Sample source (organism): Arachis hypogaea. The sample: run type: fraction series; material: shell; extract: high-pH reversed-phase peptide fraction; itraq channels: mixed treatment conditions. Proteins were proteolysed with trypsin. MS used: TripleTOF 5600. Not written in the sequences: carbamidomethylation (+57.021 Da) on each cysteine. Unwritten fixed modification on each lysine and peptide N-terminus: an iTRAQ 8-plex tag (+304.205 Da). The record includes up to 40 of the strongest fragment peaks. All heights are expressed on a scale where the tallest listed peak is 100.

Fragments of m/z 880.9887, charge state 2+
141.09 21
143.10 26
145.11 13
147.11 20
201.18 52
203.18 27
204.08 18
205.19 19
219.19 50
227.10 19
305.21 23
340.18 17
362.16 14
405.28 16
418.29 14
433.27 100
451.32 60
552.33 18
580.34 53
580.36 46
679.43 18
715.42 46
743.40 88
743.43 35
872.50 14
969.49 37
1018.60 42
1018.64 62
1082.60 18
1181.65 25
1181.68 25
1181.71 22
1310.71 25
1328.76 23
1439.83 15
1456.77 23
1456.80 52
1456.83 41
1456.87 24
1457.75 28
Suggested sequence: QFYPELVEK, 99%
Modified residues: only the fixed ones | Precursor mass error: -19.4 ppm | Intensity explained: 54% | Backbone bonds with an ion: 7 of 8 | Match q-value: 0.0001 | Neutral mass: 1759.963 Da | Order not fixed by the main ion series: P4-E5
Fragment annotation:
mz,ion
227.10,internal PE
305.21,tag ion
340.18,internal PEL
405.28,a1
433.27,b1
451.32,y1
580.34,b2
580.36,y2
679.43,y3
715.42,a3
743.40,b3
872.50,precursor-NH3 2+
969.49,b5
1018.60,y6
1082.60,b6
1181.65,b7
1181.68,y7
1310.71,b8
1328.76,y8